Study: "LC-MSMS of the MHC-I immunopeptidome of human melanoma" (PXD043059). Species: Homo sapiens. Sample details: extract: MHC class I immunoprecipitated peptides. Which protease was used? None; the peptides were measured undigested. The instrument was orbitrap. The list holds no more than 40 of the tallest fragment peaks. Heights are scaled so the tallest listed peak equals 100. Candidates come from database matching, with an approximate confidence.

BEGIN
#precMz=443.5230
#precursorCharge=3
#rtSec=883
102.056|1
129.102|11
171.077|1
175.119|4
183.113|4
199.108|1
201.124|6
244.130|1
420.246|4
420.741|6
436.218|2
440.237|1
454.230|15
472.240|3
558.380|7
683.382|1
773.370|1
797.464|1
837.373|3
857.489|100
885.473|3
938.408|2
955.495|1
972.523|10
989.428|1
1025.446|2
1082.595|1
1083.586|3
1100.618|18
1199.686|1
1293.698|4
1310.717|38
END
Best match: ESSSTSYM[Oxidation]HQR
Certainty: probable, 90%
Modifications: oxidation on M8; Chemical formula: C52H81N17O22S; Calculated monoisotopic mass: 1327.5463 Da; Error: +0.7 ppm; Share of listed intensity explained: 6%; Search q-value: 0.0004; Protein: MAX gene-associated protein (MGA, Q8IWI9); Residues: 1317-1327; Protein's organism: Homo sapiens; Residues whose order the peaks leave open: E1-S3, S6-M8, H9-Q10
Marked peaks:
m/z 102.056: a1
m/z 175.119: y1
m/z 440.237: y3
m/z 773.370: y6-CH4SO
m/z 837.373: y6
m/z 938.408: y7
m/z 1025.446: y8
Apparently also in the isolation window: EVKDPSDRKVR, 3+, precursor 443.58. Ions: b4 472.240, y4 558.380, y8 972.523, y9 1100.618, y10 1199.686